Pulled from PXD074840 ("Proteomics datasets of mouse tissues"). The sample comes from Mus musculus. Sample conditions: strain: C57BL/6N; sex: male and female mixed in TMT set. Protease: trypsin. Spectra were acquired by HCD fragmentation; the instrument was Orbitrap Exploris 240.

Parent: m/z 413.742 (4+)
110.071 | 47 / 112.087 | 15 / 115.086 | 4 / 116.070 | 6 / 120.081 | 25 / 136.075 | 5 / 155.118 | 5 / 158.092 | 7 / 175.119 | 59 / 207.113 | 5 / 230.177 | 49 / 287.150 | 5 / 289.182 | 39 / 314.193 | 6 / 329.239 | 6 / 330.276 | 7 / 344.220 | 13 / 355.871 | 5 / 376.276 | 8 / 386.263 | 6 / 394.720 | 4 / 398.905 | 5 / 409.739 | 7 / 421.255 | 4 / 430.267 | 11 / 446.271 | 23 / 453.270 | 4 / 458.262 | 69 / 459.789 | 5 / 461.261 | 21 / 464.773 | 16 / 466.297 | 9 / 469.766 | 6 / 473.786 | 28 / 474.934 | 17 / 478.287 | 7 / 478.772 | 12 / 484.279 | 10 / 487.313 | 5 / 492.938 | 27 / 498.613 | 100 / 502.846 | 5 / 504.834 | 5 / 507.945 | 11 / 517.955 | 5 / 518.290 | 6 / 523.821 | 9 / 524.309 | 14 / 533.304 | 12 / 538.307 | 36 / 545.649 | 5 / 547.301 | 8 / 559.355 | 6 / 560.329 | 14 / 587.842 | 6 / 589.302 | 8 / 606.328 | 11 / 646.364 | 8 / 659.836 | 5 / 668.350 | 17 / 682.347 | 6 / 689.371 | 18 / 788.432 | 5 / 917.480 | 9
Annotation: y1 +R = 175.119 | y3 +FR = 478.287 | y4++ +V = 289.182 | y7+++ +MK[+229.1629]E = 398.905 | b2 +[+229.1629]-GG = 344.220 | b3 +N = 458.262 | b4 +M = 589.302 | b5++ +K[+229.1629] = 473.786 | b6++ +E = 538.307 | b7++ +V = 587.842 | y1-NH3 = 158.092 | y2-NH3 = 314.193 | y3-NH3 = 461.261 | y4-H2O = 559.355 | y4-NH3 = 560.329 | y5-NH3 = 689.371 | y6-NH3++ = 523.821 | y8-NH3++ = 646.364 | b5-H2O++ = 464.773 | a3 = 430.267 | internal K[+229.1629]E = 487.313 | immonium R-NH3 = 112.087 | immonium F = 120.081
Candidate: [+229.1629]-GGNMK[+229.1629]EVFRR
Confidence: 0.99
Theoretical neutral mass: 1650.9394 Da
Protein match: Creatine kinase M-type (Ckm, P07310)
Protein's organism: Mus musculus
Neutral mass: 1650.939 Da
Residues whose order the peaks leave open: G1-G2, F8-R9